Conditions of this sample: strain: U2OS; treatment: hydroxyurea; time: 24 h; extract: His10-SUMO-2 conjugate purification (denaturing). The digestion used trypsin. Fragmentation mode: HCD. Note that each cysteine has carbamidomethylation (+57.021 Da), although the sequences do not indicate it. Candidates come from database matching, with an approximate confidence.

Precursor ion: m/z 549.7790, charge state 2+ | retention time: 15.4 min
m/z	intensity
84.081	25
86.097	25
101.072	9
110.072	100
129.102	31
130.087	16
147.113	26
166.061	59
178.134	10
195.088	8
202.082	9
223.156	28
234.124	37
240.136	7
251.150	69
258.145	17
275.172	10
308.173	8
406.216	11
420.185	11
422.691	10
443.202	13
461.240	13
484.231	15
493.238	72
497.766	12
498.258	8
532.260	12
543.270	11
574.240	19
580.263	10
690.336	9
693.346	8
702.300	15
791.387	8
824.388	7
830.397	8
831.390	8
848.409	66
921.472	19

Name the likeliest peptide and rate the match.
{"IHGTFHMQK": 0.99}

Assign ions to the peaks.
imm(H)	110.072
y8^2+	493.238
b2	251.150
y7	848.409
y1-H2O	129.102
a2	223.156
y1	147.113
imm(K-NH3)	84.081
imm(L/I)	86.097
y2-NH3	258.145
y1-NH3	130.087
y8-H2O^2+	484.231
int(HGTF)	443.202
y3	406.216
y4	543.270
y2	275.172
imm(Q)	101.072
y5	690.336
y7-NH3	831.390
b3	308.173
b6	693.346
y6	791.387
int(HG)	195.088
y7-H2O	830.397
b7	824.388